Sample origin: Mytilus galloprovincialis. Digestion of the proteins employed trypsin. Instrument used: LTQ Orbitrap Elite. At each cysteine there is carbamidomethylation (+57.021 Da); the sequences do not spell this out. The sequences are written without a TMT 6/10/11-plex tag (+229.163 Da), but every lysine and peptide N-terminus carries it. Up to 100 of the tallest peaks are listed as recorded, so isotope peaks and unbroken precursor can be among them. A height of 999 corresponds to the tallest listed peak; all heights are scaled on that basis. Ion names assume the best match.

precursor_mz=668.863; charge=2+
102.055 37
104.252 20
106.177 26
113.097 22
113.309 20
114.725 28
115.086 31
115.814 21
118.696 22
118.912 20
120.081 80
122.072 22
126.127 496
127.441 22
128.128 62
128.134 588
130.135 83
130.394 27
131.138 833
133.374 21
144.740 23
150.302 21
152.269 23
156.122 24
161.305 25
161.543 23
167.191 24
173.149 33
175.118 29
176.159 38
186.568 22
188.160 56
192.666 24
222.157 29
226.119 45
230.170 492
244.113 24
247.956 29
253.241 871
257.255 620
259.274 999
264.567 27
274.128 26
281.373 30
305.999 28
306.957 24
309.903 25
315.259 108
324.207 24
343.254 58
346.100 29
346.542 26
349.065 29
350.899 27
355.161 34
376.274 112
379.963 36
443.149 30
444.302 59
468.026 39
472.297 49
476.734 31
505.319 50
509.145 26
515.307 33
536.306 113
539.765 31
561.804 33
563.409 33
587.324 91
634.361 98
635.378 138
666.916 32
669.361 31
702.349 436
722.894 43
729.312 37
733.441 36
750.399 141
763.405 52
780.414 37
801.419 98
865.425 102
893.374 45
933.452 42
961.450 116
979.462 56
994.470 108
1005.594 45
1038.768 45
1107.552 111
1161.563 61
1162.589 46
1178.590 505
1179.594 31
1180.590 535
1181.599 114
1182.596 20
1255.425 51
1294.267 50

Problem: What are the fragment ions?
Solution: 376.274 [y1 +K] | 536.306 [y2 +C] | 635.378 [y3 +V] | 750.399 [y4 +D] | 865.425 [y5 +D] | 994.470 [y6 +E] | 343.254 [b1 +I] | 472.297 [b2 +E] | 587.324 [b3 +D] | 702.349 [b4 +D] | 801.419 [b5 +V] | 961.450 [b6 +C] | 315.259 [a1] | 444.302 [a2] | 933.452 [a6] | 102.055 [imm E] | 230.170 [cleaved tag] | 126.127 [reporter ion] | 128.128 [reporter ion] | 128.134 [reporter ion] | 130.135 [reporter ion] | 131.138 [reporter ion]

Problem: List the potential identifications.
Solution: IEDDVCK, probability 99%

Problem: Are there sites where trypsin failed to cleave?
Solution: Missed sites: 0.

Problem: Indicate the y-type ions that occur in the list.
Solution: y1, y2, y3, y4, y5 and y6.